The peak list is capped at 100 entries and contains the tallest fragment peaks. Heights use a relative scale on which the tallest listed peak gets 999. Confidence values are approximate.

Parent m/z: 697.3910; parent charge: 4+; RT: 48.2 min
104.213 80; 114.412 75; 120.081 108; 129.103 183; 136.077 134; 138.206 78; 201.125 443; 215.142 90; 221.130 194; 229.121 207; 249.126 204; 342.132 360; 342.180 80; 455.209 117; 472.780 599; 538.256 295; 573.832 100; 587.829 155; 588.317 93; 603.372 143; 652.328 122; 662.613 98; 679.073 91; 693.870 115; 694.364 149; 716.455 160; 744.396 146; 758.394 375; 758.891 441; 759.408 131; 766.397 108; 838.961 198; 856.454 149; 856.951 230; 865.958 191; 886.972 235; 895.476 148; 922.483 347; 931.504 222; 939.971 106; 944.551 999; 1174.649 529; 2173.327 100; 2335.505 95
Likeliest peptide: AKGYIDKGELVPDEITIPMILETLK (90%)
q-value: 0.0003
Labelled peaks:
129.10 y1-H2O
136.08 immonium Y
201.13 int ID-CO
229.12 int ID
342.13 int PDE
472.78 y8^2
587.83 b11^2
603.37 y5
693.87 b13^2
716.46 y6
758.39 b14^2
758.89 b14^2 M+1
759.41 b7-NH3
856.45 b16-H2O^2
856.95 b16-NH3^2
944.55 y8
1174.65 b11

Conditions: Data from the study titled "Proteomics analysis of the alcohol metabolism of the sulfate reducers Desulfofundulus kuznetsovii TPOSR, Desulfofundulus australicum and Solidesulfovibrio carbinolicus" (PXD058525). Sample conditions: material: cells; genotype: wild type; treatment: electron donor: methanol; dose: 20 mM; medium: sulfate basal medium with cobalt and vitamin B12; time: mid-exponential phase. Proteolysis was carried out with trypsin. Fragmentation by HCD; spectra measured on Orbitrap Exploris 480.